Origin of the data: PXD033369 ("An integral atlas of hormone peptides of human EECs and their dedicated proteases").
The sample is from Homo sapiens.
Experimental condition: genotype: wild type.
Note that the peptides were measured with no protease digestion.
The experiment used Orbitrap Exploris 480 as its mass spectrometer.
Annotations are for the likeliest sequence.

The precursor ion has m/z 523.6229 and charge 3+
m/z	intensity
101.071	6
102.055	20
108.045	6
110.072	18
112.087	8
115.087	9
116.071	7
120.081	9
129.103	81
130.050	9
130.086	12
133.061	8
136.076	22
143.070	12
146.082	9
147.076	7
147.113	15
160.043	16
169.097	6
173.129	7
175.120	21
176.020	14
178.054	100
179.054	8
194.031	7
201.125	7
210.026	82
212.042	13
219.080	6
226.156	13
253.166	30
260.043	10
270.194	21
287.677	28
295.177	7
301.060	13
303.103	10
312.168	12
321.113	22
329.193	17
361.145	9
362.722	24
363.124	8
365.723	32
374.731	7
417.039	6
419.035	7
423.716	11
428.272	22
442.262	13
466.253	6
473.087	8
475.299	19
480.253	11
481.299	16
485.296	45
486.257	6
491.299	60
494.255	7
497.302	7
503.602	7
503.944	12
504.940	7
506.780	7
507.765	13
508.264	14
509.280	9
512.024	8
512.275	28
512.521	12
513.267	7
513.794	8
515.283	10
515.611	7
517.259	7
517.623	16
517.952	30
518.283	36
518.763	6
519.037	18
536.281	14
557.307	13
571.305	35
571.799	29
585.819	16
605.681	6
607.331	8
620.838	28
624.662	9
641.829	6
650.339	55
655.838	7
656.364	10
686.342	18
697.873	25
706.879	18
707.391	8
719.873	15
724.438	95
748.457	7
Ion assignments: 175.120 is y1 +R; 329.193 is y3 +PG; 557.307 is y5 +EV; 686.342 is y6 +E; 536.281 is y10 2+; 585.819 is y11 2+ +V; 650.339 is y12 2+ +E; 270.194 is b2 +LR; 656.364 is b6; 442.262 is b8 2+ +AR; 506.780 is b9 2+ +E; 571.305 is b10 2+ +E; 620.838 is b11 2+ +V; 697.873 is b13 2+ +PG; 312.168 is y3-NH3; 641.829 is y12-NH3 2+; 719.873 is y13-NH3 2+; 253.166 is b2-NH3; 517.623 is p-H2O 3+; 517.952 is p-NH3 3+; 102.055 is immonium E; 112.087 is immonium R-NH3; 518.283 is p-NH3 3+ isotope
Peptide call: LREVSAAREEVPGR - confident, 99%
Elemental formula: C65H113N23O22 | Intensity explained: 27% | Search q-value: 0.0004 | Order not fixed by the main ion series: L1-R2, S5-A6, A7-R8, P12-G13